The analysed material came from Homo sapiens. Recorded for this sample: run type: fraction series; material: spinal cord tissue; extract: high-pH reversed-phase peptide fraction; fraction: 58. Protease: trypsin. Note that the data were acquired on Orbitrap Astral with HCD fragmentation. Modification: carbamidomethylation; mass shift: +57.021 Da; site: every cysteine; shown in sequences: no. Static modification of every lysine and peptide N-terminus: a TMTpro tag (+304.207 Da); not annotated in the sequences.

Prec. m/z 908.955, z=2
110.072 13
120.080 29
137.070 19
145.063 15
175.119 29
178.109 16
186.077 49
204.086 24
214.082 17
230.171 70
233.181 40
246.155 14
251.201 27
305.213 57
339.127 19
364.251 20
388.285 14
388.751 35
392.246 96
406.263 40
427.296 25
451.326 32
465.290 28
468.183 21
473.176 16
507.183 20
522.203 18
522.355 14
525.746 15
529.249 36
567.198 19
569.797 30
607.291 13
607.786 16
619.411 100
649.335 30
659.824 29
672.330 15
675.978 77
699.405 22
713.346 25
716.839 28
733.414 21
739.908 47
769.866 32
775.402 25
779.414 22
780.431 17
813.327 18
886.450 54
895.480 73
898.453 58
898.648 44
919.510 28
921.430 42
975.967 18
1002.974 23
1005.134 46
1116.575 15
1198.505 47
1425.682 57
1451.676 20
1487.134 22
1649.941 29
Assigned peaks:
y1 +K 451.33
y2 +A 522.36
y3 +P 619.41
y10 1425.68
y10^2 713.35
b1 +S 392.25
b3 +PC 649.34
b8 1198.51
a1 364.25
imm(F) 120.08
Rank 1: SPCFGDDDPAK
Certainty: 98%
Mods: only the fixed ones | Theoretical neutral mass: 1815.8958 Da | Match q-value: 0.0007 | Protein match: Secernin-1 (SCRN1, Q12765) | Protein positions: 322-332 | Neutral mass: 1815.895 Da | Cleavage: one end was not made by the enzyme